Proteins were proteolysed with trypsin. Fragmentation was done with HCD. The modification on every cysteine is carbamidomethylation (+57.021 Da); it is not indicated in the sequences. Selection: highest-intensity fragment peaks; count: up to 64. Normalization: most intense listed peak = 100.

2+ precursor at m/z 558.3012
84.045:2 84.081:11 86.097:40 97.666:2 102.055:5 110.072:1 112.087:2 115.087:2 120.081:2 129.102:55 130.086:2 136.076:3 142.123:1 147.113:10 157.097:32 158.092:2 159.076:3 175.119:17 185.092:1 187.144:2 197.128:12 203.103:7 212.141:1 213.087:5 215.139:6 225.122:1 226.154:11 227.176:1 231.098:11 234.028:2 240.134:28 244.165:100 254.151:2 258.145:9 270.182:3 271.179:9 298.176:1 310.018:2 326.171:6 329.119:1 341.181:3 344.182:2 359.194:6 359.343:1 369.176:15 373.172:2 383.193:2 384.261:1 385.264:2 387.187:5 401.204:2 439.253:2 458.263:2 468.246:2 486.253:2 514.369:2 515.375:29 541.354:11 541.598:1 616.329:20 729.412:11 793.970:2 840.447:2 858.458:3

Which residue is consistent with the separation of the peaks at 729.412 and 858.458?
Observed difference: 129.046. Matching residue: glutamate (E). Residue mass: 129.043.

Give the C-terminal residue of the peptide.
Lysine (K)

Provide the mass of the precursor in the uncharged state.
Neutral mass = 2 × (m/z − 1.00728) = 1114.588 Da.

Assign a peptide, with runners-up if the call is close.
[Carbamyl]-LTELGTVDPK
Confidence: secure
Lower-ranked matches: nothing close

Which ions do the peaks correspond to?
y1 147.113
y2 244.165
y3 359.194
y4 458.263
y6 616.329
y7 729.412
y8 858.458
b1 157.097
b2 258.145
b3 387.187
y1-NH3 130.086
y2-H2O 226.154
y3-H2O 341.181
y8-H2O 840.447
b2-H2O 240.134
b3-H2O 369.176
a1 129.102
int. GT 159.076
int. DP-CO 185.092
int. TE-CO 203.103
int. DP 213.087
int. TE 231.098
int. TEL-H2O 326.171
int. TEL 344.182
int. GTVD 373.172
int. TELG 401.204
immonium E-H2O 84.045
immonium K-NH3 84.081
immonium L/I 86.097
immonium E 102.055